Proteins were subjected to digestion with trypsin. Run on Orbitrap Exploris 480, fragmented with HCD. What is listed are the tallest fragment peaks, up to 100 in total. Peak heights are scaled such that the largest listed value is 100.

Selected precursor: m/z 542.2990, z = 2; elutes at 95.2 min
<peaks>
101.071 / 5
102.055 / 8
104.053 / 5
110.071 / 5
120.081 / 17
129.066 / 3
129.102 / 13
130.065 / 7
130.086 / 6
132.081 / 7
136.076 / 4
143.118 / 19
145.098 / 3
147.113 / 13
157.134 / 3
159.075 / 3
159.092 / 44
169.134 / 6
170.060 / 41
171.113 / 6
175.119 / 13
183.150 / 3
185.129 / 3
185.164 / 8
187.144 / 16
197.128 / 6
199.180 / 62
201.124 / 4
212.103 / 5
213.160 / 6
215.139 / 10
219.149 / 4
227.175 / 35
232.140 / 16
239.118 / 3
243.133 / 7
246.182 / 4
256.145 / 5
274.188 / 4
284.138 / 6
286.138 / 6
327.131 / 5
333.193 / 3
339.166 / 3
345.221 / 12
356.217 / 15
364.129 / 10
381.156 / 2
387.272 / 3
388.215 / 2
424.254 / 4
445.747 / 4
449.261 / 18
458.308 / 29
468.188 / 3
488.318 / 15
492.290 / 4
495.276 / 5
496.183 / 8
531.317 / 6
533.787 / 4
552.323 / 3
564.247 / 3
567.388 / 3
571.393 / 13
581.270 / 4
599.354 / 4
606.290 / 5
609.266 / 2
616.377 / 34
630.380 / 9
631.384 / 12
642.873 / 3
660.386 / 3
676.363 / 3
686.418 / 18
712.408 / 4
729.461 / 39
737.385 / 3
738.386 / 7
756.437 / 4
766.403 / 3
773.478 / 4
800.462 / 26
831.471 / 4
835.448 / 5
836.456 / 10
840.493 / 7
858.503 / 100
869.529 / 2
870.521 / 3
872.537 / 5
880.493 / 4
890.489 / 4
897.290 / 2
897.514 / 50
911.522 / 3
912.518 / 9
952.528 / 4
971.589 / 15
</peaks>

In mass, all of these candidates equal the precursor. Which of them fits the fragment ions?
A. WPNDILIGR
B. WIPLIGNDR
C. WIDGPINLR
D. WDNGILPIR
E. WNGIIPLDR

Selected: A, WPNDILIGR. Matches among the b and y ions: 10 for A, 3 for B, 3 for C, 3 for D and 3 for E.

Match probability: 99%
Labelled peaks: 159.092 [imm. W] | 175.119 [y1] | 232.140 [y2] | 256.145 [a2] | 284.138 [b2] | 327.131 [internal PND] | 345.221 [y3] | 381.156 [b3-NH3] | 449.261 [y8++] | 458.308 [y4] | 496.183 [b4-NH3] | 533.787 [prec-NH3++] | 571.393 [y5] | 609.266 [b5-NH3] | 686.418 [y6] | 800.462 [y7] | 880.493 [y8-NH3] | 897.514 [y8]
Further peaks fit a co-eluting peptide: LLEIQTLVR (2+), giving 227.175 [b2] | 274.188 [y2] | 356.217 [b3] | 387.272 [y3] | 488.318 [y4] | 616.377 [y5] | 729.461 [y6] | 858.503 [y7] | 971.589 [y8]